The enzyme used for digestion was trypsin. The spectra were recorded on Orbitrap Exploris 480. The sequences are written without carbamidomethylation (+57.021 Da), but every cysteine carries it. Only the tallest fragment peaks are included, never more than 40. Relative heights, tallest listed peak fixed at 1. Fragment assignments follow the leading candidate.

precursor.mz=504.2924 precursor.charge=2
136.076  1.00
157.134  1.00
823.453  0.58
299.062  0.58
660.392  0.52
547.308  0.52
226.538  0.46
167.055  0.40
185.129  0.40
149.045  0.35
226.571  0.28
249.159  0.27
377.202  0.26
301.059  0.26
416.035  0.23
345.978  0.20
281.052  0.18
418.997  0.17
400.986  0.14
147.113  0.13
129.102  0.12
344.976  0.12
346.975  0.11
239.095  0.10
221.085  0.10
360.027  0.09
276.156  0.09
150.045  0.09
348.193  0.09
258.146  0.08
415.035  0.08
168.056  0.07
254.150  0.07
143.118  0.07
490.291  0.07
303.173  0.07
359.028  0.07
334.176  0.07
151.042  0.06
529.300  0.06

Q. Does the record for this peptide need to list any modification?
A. Modifications to report: none.

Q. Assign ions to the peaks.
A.
136.076: immonium Y
157.134: a2
823.453: y7
660.392: y6
547.308: y5
185.129: b2
377.202: y3
147.113: y1
129.102: y1-H2O
276.156: y2
348.193: b3
258.146: y2-H2O
490.291: y4
334.176: internal-YLG
529.300: y5-H2O

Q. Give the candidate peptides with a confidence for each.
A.
1) ALYLGLTEK [0.99]

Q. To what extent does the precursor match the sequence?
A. Calculation gives m/z 504.2922, hence an error of +0.3 ppm.

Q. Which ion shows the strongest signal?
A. It is immonium Y at m/z 136.076: the immonium ion of tyrosine.

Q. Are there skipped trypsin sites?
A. Zero missed sites.